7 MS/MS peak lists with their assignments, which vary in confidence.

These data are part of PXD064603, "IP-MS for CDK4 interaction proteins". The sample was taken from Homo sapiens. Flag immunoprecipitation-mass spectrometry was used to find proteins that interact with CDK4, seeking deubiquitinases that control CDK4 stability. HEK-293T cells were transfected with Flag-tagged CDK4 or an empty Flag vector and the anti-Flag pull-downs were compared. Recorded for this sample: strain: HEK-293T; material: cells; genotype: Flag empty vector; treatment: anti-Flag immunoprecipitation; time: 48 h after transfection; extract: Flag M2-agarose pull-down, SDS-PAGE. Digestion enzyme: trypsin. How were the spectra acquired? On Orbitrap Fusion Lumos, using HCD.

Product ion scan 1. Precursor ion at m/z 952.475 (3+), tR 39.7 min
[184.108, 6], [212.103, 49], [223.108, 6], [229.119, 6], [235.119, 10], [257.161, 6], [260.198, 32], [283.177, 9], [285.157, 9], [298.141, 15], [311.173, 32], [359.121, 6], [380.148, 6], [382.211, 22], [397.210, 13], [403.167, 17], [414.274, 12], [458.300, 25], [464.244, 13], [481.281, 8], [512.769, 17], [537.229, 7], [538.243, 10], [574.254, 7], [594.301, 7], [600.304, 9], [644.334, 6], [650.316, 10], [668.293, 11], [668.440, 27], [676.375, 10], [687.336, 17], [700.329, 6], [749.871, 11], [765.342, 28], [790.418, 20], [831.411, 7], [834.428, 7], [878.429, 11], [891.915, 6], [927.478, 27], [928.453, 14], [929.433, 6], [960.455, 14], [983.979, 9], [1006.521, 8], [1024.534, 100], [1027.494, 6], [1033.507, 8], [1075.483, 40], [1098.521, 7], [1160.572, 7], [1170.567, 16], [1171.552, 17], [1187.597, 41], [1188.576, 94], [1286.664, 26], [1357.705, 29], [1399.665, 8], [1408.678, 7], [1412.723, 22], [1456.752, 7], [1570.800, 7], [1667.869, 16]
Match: IDC(pam)VSKNEDIPNVAVYPHNGMIDLK
Certainty: strong
Molecular formula: C124H199N33O40S2
Stretches of unproven order: I1-D2, V4-N7, G20-D23, L24-K25
What each peak is:
[184.108, 6] (internal PN-CO), [212.103, 49] (internal PN), [223.108, 6] (?), [229.119, 6] (b2+), [235.119, 10] (internal PH), [257.161, 6] (?), [260.198, 32] (y2+), [283.177, 9] (?), [285.157, 9] (internal NVA), [298.141, 15] (?), [311.173, 32] (internal PNV), [359.121, 6] (internal NED), [380.148, 6] (?), [382.211, 22] (internal PNVA), [397.210, 13] (?), [403.167, 17] (b3+), [414.274, 12] (?), [458.300, 25] (?), [464.244, 13] (y8++), [481.281, 8] (internal PNVAV), [512.769, 17] (y9++), [537.229, 7] (internal PHNGM), [538.243, 10] (b9++), [574.254, 7] (?), [594.301, 7] (y10++), [600.304, 9] (?), [644.334, 6] (?), [650.316, 10] (internal PHNGMI), [668.293, 11] (?), [668.440, 27] (?), [676.375, 10] (y6+), [687.336, 17] (?), [700.329, 6] (b12++), [749.871, 11] (b13++), [765.342, 28] (?), [790.418, 20] (y7+), [831.411, 7] (b7+), [834.428, 7] (y15++), [878.429, 11] (?), [891.915, 6] (?), [927.478, 27] (y8+), [928.453, 14] (?), [929.433, 6] (?), [960.455, 14] (b8+), [983.979, 9] (?), [1006.521, 8] (y9-H2O+), [1024.534, 100] (y9+), [1027.494, 6] (?), [1033.507, 8] (b18++), [1075.483, 40] (b9+), [1098.521, 7] (?), [1160.572, 7] (a10+), [1170.567, 16] (b10-H2O+), [1171.552, 17] (b10-NH3+), [1187.597, 41] (y10+), [1188.576, 94] (b10+), [1286.664, 26] (y11+), [1357.705, 29] (y12+), [1399.665, 8] (b12+), [1408.678, 7] (?), [1412.723, 22] (?), [1456.752, 7] (y13+), [1570.800, 7] (y14+), [1667.869, 16] (y15+)

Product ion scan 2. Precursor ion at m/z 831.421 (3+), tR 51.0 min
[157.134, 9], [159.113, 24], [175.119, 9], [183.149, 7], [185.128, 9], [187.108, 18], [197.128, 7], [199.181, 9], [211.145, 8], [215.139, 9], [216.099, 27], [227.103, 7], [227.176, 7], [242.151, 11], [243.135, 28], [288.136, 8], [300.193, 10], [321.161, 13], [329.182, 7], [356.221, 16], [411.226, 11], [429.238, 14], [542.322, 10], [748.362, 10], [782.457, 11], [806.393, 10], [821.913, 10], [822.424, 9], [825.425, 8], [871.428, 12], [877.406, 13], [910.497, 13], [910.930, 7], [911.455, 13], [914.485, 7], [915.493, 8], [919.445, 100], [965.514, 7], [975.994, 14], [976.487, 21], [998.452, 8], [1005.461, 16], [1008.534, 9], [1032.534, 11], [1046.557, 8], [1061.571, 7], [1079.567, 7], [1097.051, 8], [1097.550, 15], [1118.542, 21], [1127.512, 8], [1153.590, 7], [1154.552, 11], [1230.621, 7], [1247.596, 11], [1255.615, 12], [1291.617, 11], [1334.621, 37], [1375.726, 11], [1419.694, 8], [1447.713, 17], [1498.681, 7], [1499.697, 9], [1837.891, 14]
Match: unknown

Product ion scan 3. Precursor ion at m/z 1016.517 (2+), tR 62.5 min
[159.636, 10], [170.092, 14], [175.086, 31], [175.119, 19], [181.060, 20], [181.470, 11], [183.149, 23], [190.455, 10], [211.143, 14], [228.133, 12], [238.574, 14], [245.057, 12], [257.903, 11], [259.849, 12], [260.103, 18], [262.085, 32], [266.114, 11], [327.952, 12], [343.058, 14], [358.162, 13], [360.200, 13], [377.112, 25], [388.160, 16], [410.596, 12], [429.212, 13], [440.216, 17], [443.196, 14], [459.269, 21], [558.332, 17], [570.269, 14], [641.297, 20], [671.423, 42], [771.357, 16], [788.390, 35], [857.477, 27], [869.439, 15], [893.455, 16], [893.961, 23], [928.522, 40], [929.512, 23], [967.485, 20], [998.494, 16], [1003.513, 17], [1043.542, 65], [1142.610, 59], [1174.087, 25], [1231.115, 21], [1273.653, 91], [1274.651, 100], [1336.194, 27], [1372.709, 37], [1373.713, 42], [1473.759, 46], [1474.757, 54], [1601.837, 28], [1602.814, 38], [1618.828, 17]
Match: AVGW(ox)GATVMVDAADLVVQGR with an M+1 precursor
Certainty: strong
Molecular formula: C88H143N25O28S
Stretches of unproven order: A1-G3, G5-A6, A13-D14, Q18-G19
What each peak is:
[159.636, 10] (?), [170.092, 14] (?), [175.086, 31] (?), [175.119, 19] (y1+), [181.060, 20] (?), [181.470, 11] (?), [183.149, 23] (?), [190.455, 10] (?), [211.143, 14] (?), [228.133, 12] (b3+), [238.574, 14] (?), [245.057, 12] (?), [257.903, 11] (?), [259.849, 12] (?), [260.103, 18] (?), [262.085, 32] (?), [266.114, 11] (?), [327.952, 12] (?), [343.058, 14] (?), [358.162, 13] (?), [360.200, 13] (y3+), [377.112, 25] (?), [388.160, 16] (internal GW(ox)GA), [410.596, 12] (?), [429.212, 13] (?), [440.216, 17] (?), [443.196, 14] (?), [459.269, 21] (y4+), [558.332, 17] (y5+), [570.269, 14] (?), [641.297, 20] (b7-H2O+), [671.423, 42] (y6+), [771.357, 16] (?), [788.390, 35] (?), [857.477, 27] (y8+), [869.439, 15] (?), [893.455, 16] (y17-H2O++), [893.961, 23] (y17-H2O++ iso1), [928.522, 40] (y9+), [929.512, 23] (?), [967.485, 20] (?), [998.494, 16] (?), [1003.513, 17] (?), [1043.542, 65] (y10+), [1142.610, 59] (y11+), [1174.087, 25] (?), [1231.115, 21] (?), [1273.653, 91] (y12+), [1274.651, 100] (y12+ iso1), [1336.194, 27] (?), [1372.709, 37] (y13+), [1373.713, 42] (y13+ iso1), [1473.759, 46] (y14+), [1474.757, 54] (y14+ iso1), [1601.837, 28] (y16+), [1602.814, 38] (?), [1618.828, 17] (?)

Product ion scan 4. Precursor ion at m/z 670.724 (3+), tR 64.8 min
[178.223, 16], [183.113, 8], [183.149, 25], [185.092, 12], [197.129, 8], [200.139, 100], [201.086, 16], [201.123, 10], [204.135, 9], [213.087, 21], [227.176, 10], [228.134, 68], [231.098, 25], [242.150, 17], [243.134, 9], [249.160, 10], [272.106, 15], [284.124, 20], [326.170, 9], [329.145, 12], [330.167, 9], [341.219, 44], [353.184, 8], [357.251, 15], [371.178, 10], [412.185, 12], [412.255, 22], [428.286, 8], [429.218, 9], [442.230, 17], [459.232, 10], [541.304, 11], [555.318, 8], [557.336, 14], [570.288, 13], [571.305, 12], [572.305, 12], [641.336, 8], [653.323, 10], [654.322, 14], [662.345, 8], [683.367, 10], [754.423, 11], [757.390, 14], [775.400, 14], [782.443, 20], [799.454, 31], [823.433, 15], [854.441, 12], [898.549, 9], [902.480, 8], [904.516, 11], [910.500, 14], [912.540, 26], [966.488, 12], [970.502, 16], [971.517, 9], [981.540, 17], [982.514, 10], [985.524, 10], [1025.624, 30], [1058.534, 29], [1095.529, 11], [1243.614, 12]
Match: (cam)-EIFLSQPILLELEAPLK
Certainty: very weak
Other contenders: E(cam)IFLSQPILLELEAPLK (very weak)
Same sequence; the site is what is uncertain.
What each peak is, assuming the first:
[178.223, 16] (?), [183.113, 8] (?), [183.149, 25] (?), [185.092, 12] (?), [197.129, 8] (?), [200.139, 100] (?), [201.086, 16] (?), [201.123, 10] (?), [204.135, 9] (?), [213.087, 21] (?), [227.176, 10] (?), [228.134, 68] (?), [231.098, 25] (?), [242.150, 17] (?), [243.134, 9] (?), [249.160, 10] (?), [272.106, 15] (?), [284.124, 20] (?), [326.170, 9] (?), [329.145, 12] (?), [330.167, 9] (?), [341.219, 44] (?), [353.184, 8] (?), [357.251, 15] (y3+), [371.178, 10] (?), [412.185, 12] (?), [412.255, 22] (?), [428.286, 8] (y4+), [429.218, 9] (b3-H2O+), [442.230, 17] (?), [459.232, 10] (?), [541.304, 11] (?), [555.318, 8] (?), [557.336, 14] (y5+), [570.288, 13] (?), [571.305, 12] (?), [572.305, 12] (?), [641.336, 8] (?), [653.323, 10] (?), [654.322, 14] (?), [662.345, 8] (?), [683.367, 10] (?), [754.423, 11] (?), [757.390, 14] (b6-H2O+), [775.400, 14] (b6+), [782.443, 20] (?), [799.454, 31] (y7+), [823.433, 15] (?), [854.441, 12] (b7-H2O+), [898.549, 9] (?), [902.480, 8] (?), [904.516, 11] (?), [910.500, 14] (?), [912.540, 26] (y8+), [966.488, 12] (?), [970.502, 16] (?), [971.517, 9] (?), [981.540, 17] (?), [982.514, 10] (?), [985.524, 10] (b8+), [1025.624, 30] (y9+), [1058.534, 29] (?), [1095.529, 11] (?), [1243.614, 12] (?)

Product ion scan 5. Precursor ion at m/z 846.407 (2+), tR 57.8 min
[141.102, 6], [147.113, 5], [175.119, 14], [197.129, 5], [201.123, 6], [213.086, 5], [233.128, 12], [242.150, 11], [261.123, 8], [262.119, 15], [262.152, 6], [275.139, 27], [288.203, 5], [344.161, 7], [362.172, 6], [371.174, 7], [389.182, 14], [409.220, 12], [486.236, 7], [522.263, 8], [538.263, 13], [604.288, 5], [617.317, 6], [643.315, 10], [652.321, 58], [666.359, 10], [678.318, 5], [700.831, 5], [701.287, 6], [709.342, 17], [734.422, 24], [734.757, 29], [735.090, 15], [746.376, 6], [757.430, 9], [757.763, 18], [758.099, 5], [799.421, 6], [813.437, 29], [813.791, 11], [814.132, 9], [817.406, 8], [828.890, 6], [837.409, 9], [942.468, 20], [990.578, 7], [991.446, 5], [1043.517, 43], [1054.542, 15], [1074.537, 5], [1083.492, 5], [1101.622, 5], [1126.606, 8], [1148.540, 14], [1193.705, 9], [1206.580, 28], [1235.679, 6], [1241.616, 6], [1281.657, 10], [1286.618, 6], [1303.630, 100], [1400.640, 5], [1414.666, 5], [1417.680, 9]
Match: (fo)-VFNPYTEFKEFSR
Certainty: strong
Molecular formula: C80H110N18O23
Stretches of unproven order: V1-F2, E7-F8
What each peak is:
[141.102, 6] (?), [147.113, 5] (?), [175.119, 14] (y1+), [197.129, 5] (?), [201.123, 6] (?), [213.086, 5] (?), [233.128, 12] (internal PY-CO), [242.150, 11] (?), [261.123, 8] (internal PY), [262.119, 15] (internal FN), [262.152, 6] (y2+), [275.139, 27] (b2+), [288.203, 5] (?), [344.161, 7] (internal PYT-H2O), [362.172, 6] (internal PYT), [371.174, 7] (b3-H2O+), [389.182, 14] (b3+), [409.220, 12] (y3+), [486.236, 7] (b4+), [522.263, 8] (y8++), [538.263, 13] (y4+), [604.288, 5] (?), [617.317, 6] (?), [643.315, 10] (y10-H2O++), [652.321, 58] (y10++), [666.359, 10] (y5+), [678.318, 5] (?), [700.831, 5] (y11-NH3++), [701.287, 6] (?), [709.342, 17] (y11++), [734.422, 24] (?), [734.757, 29] (?), [735.090, 15] (?), [746.376, 6] (?), [757.430, 9] (?), [757.763, 18] (?), [758.099, 5] (?), [799.421, 6] (?), [813.437, 29] (?), [813.791, 11] (?), [814.132, 9] (?), [817.406, 8] (?), [828.890, 6] (?), [837.409, 9] (prec-H2O++), [942.468, 20] (y7+), [990.578, 7] (?), [991.446, 5] (?), [1043.517, 43] (y8+), [1054.542, 15] (?), [1074.537, 5] (?), [1083.492, 5] (?), [1101.622, 5] (?), [1126.606, 8] (?), [1148.540, 14] (?), [1193.705, 9] (?), [1206.580, 28] (y9+), [1235.679, 6] (?), [1241.616, 6] (?), [1281.657, 10] (?), [1286.618, 6] (y10-NH3+), [1303.630, 100] (y10+), [1400.640, 5] (y11-NH3+), [1414.666, 5] (?), [1417.680, 9] (y11+)

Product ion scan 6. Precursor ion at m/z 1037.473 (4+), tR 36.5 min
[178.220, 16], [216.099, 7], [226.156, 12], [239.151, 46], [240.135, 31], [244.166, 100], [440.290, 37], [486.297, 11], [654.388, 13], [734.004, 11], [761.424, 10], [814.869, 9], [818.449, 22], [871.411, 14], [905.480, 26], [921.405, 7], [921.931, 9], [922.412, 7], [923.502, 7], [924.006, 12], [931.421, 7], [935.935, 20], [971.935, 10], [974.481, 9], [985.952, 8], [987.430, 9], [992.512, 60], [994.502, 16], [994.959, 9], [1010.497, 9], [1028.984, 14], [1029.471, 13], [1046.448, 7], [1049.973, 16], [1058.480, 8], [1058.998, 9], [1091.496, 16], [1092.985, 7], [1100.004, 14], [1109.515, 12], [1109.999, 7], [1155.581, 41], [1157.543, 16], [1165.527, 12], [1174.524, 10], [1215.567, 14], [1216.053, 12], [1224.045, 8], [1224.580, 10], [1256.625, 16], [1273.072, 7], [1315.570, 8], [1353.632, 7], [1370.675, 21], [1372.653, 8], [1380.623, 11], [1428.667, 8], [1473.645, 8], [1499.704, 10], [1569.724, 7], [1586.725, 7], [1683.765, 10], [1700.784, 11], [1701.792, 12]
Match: QKPATETSMNTASHSLC(cam)E(me)QTMVNSENTYSSGSSFPVPK
Certainty: very weak
Other contenders: QKPATE(me)TSMNTASHSLC(cam)EQTMVNSENTYSSGSSFPVPK (very weak)
Same sequence; the site is what is uncertain.
What each peak is, assuming the first:
[178.220, 16] (?), [216.099, 7] (internal NT), [226.156, 12] (y2-H2O+), [239.151, 46] (b2-H2O+), [240.135, 31] (b2-NH3+), [244.166, 100] (y2+), [440.290, 37] (y4+), [486.297, 11] (?), [654.388, 13] (?), [734.004, 11] (?), [761.424, 10] (y7+), [814.869, 9] (?), [818.449, 22] (y8+), [871.411, 14] (?), [905.480, 26] (y9+), [921.405, 7] (?), [921.931, 9] (?), [922.412, 7] (?), [923.502, 7] (?), [924.006, 12] (?), [931.421, 7] (?), [935.935, 20] (?), [971.935, 10] (?), [974.481, 9] (b9+), [985.952, 8] (b18-NH3++), [987.430, 9] (?), [992.512, 60] (y10+), [994.502, 16] (?), [994.959, 9] (?), [1010.497, 9] (?), [1028.984, 14] (?), [1029.471, 13] (?), [1046.448, 7] (?), [1049.973, 16] (b19-NH3++), [1058.480, 8] (b19++), [1058.998, 9] (?), [1091.496, 16] (?), [1092.985, 7] (?), [1100.004, 14] (b20-H2O++), [1109.515, 12] (?), [1109.999, 7] (?), [1155.581, 41] (y11+), [1157.543, 16] (?), [1165.527, 12] (b21-H2O++), [1174.524, 10] (b21++), [1215.567, 14] (b22-NH3++), [1216.053, 12] (?), [1224.045, 8] (b22++), [1224.580, 10] (?), [1256.625, 16] (y12+), [1273.072, 7] (?), [1315.570, 8] (?), [1353.632, 7] (y13-NH3+), [1370.675, 21] (y13+), [1372.653, 8] (?), [1380.623, 11] (b25-NH3++), [1428.667, 8] (?), [1473.645, 8] (?), [1499.704, 10] (y14+), [1569.724, 7] (y15-NH3+), [1586.725, 7] (y15+), [1683.765, 10] (y16-NH3+), [1700.784, 11] (y16+), [1701.792, 12] (y16+ iso1)

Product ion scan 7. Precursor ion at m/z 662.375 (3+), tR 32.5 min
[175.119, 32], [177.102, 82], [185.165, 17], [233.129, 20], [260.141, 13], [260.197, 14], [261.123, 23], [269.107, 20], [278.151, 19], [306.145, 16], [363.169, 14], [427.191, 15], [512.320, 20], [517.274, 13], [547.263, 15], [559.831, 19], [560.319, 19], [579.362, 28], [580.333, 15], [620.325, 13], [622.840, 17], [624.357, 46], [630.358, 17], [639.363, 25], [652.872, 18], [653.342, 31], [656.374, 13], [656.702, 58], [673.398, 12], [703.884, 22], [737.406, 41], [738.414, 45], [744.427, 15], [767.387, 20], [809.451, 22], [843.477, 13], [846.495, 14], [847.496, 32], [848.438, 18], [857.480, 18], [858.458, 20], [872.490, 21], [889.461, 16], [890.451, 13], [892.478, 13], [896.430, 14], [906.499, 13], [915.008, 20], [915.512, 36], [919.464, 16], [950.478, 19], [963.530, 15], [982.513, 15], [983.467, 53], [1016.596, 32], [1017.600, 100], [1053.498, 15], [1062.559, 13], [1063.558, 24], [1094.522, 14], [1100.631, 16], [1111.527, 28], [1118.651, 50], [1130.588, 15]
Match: RLLEPEAPGLC(cam)R(me)PPLPR
Certainty: strong
Molecular formula: C88H149N27O23S
Stretches of unproven order: L3-E4, P5-E6, L10-R12, P13-L15
What each peak is:
[175.119, 32] (y1+), [177.102, 82] (?), [185.165, 17] (?), [233.129, 20] (?), [260.141, 13] (?), [260.197, 14] (?), [261.123, 23] (?), [269.107, 20] (?), [278.151, 19] (?), [306.145, 16] (?), [363.169, 14] (?), [427.191, 15] (?), [512.320, 20] (b4+), [517.274, 13] (?), [547.263, 15] (?), [559.831, 19] (?), [560.319, 19] (?), [579.362, 28] (y5+), [580.333, 15] (y10-NH3++), [620.325, 13] (?), [622.840, 17] (?), [624.357, 46] (y11++), [630.358, 17] (?), [639.363, 25] (?), [652.872, 18] (?), [653.342, 31] (?), [656.374, 13] (prec-H2O+++), [656.702, 58] (prec-NH3+++), [673.398, 12] (?), [703.884, 22] (b12++), [737.406, 41] (y13++), [738.414, 45] (b6+), [744.427, 15] (?), [767.387, 20] (?), [809.451, 22] (b7+), [843.477, 13] (?), [846.495, 14] (?), [847.496, 32] (?), [848.438, 18] (?), [857.480, 18] (b15++), [858.458, 20] (y15++), [872.490, 21] (?), [889.461, 16] (?), [890.451, 13] (?), [892.478, 13] (y7-NH3+), [896.430, 14] (?), [906.499, 13] (b8+), [915.008, 20] (y16++), [915.512, 36] (y16++ iso1), [919.464, 16] (?), [950.478, 19] (?), [963.530, 15] (b9+), [982.513, 15] (?), [983.467, 53] (?), [1016.596, 32] (?), [1017.600, 100] (?), [1053.498, 15] (?), [1062.559, 13] (?), [1063.558, 24] (?), [1094.522, 14] (?), [1100.631, 16] (?), [1111.527, 28] (?), [1118.651, 50] (?), [1130.588, 15] (?)